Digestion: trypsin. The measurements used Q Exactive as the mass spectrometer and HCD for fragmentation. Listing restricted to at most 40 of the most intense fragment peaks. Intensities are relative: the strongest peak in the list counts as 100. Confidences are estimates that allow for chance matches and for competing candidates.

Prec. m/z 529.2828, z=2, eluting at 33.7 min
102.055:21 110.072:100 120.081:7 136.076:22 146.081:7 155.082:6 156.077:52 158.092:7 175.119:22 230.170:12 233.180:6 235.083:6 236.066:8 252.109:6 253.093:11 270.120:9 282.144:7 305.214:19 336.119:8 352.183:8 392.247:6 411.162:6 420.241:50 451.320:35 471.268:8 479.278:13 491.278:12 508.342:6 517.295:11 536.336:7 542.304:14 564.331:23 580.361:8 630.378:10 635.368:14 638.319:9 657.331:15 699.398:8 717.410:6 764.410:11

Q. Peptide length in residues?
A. The peptide is 7 residues long.

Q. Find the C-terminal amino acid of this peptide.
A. Histidine, symbol H.

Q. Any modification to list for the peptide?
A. Yes. The peptide carries the following: a TMTpro tag on the N-terminus.

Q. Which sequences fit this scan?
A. {"[+304.2071]-DPLSANH": 0.99}

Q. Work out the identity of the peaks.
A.
110.072 H immonium
156.077 y1
252.109 y2-H2O
253.093 y2-NH3
270.120 y2
305.214 cleaved tag
392.247 a1
411.162 y4-NH3
420.241 b1
517.295 b2
630.378 b3
638.319 y6
699.398 b4-H2O
717.410 b4

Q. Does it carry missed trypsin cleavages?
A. Zero.

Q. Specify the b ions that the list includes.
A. b1, b2, b3 and b4.